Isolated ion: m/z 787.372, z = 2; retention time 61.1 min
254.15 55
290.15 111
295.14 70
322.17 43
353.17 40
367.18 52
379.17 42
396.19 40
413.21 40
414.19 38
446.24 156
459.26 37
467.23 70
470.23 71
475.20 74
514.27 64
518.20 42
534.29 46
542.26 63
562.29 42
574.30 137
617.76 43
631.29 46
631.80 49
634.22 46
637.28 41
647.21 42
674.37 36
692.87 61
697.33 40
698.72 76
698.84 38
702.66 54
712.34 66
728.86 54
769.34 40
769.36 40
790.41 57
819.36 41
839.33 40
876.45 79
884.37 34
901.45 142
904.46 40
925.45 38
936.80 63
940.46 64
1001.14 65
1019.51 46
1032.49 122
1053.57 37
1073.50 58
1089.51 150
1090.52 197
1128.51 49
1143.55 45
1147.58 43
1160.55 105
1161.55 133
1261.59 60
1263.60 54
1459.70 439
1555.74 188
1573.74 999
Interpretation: GGPTTAGMNNVQGVDR (very strong)
Modified residues: none
Calculated mass: 1572.7315 Da
Intensity explained: 60%
Backbone bonds with an ion: 9 of 15
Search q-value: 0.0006
Organism: Flavobacterium johnsoniae
Precursor neutral mass: 1572.729 Da
Cleavage: one end was not made by the enzyme
Order taken from the database: P3-T4, N9-V11, G13-V14, D15-R16
Peak labels: {"290.15": "y2", "446.24": "y4", "574.30": "y5", "901.45": "y8", "1032.49": "y9", "1089.51": "y10", "1160.55": "y11", "1261.59": "y12", "631.29": "y12^2", "1459.70": "y14", "414.19": "b5", "542.26": "b7", "1128.51": "b12", "295.14": "b4-H2O", "396.19": "b5-H2O", "467.23": "b6-H2O", "769.34": "b9-H2O", "884.37": "b10-NH3", "514.27": "a7", "1573.74": "parent", "631.80": "y12^2 13C", "1090.52": "y10 13C", "1161.55": "y11 13C"}

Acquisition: Source organism: Flavobacterium johnsoniae. Experimental condition: medium: CYE medium. Digestion protease: trypsin. Measured on timsTOF Pro.